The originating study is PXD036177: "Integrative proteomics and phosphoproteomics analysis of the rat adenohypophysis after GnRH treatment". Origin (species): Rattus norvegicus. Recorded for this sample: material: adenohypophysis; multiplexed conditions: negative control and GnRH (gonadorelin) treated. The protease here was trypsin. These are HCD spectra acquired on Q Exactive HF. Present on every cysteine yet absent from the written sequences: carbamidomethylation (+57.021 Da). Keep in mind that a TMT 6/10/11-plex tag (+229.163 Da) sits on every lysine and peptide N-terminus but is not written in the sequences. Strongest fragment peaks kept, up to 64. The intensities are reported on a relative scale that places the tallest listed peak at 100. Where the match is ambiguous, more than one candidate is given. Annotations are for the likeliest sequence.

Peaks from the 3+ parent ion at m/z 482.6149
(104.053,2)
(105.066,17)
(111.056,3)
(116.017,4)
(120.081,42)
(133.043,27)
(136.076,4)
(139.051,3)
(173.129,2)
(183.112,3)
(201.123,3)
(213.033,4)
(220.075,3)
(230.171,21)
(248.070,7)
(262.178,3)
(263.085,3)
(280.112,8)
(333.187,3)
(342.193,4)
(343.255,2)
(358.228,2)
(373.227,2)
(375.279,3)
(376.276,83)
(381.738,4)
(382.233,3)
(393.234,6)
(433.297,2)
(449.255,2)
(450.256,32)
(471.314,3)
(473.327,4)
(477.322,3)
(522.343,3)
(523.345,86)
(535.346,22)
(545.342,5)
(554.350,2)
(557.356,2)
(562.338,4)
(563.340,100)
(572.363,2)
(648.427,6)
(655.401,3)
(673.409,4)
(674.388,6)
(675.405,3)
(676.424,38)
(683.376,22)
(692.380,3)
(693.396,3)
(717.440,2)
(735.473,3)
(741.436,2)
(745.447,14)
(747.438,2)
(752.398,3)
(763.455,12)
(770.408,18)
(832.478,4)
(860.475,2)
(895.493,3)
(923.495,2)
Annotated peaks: y1+ 376.28 | y2+ 523.35 | y2++ 262.18 | y3+ 683.38 | y3++ 342.19 | y4+ 770.41 | b1+ 393.23 | b2+ 450.26 | b3+ 563.34 | b4+ 676.42 | b5+ 763.46 | b6+ 923.50 | y4-H2O+ 752.40 | b5-H2O+ 745.45 | a3+ 535.35 | a4+ 648.43 | a6+ 895.49 | internal LS-CO 173.13 | internal LS-H2O 183.11 | internal LS 201.12 | internal SC-CO 220.08 | internal SC 248.07 | immonium F 120.08 | immonium C(cam) 133.04 | immonium Y 136.08 | intact tag 230.17
Best match: YGLLSCFK - high
Mods: only the fixed ones
Molecular formula: C62[13C]8H110N12[15N]2O16S
Matched intensity: 81%
Cleavages seen: 7 of 7
From protein: Somatotropin (Gh1, P01244)
Precursor neutral mass: 1444.823 Da
Peptide ends: one end was not made by the enzyme
Order not fixed by the main ion series: none